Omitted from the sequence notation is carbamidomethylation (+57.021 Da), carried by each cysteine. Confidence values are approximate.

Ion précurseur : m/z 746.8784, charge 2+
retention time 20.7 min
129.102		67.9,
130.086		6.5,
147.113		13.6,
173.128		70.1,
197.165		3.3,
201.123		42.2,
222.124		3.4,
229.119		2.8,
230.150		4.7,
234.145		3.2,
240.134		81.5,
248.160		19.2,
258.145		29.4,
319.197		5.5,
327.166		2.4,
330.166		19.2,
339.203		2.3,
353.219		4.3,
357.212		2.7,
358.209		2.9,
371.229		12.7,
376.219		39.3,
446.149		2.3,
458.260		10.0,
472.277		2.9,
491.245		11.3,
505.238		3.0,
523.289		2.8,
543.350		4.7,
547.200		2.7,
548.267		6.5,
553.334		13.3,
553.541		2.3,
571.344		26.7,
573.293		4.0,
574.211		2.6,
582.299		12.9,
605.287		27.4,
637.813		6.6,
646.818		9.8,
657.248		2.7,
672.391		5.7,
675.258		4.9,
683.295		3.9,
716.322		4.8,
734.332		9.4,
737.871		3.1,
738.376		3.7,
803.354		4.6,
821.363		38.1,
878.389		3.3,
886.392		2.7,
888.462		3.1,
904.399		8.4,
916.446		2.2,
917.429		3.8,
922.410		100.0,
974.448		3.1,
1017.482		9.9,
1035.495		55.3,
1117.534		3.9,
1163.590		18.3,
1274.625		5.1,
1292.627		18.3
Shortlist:
* TVEKITSEGGDGATK - near certain, 99%
Modifications: none | Intensity explained: 94% | Order not shown by the fragments: T1-V2
Peak annotations: 129.102 y1-H2O; 130.086 y1-NH3; 147.113 y1; 173.128 a2; 201.123 b2; 229.119 int VE; 230.150 y2-H2O; 240.134 int EK-H2O; 248.160 y2; 258.145 int EK; 319.197 y3; 330.166 b3; 339.203 int VEK-H2O; 353.219 int EKI-H2O; 357.212 int VEK; 358.209 y4-H2O; 371.229 int EKI; 376.219 y4; 458.260 b4; 472.277 int EKIT; 491.245 y5; 543.350 a5; 548.267 y6; 553.334 b5-H2O; 571.344 b5; 573.293 y12-H2O^2+; 582.299 y12^2+; 605.287 y7; 637.813 y13-H2O^2+; 646.818 y13^2+; 672.391 b6; 716.322 y8-H2O; 734.332 y8; 737.871 prec-H2O^2+; 738.376 prec-H2O^2+ iso1; 803.354 y9-H2O; 821.363 y9; 888.462 b8; 904.399 y10-H2O; 922.410 y10; 1017.482 y11-H2O; 1035.495 y11; 1117.534 b11; 1163.590 y12; 1274.625 y13-H2O; 1292.627 y13

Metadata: The sample is from Homo sapiens. Experimental condition: clinical group: histologically normal; time: adult; material: frontal cortex; extract: basic reversed-phase peptide fractionation; method: basic reversed-phase fractionation, LTQ Orbitrap Elite; fraction: 04. Protein digestion was performed with trypsin. Fragmentation type: HCD.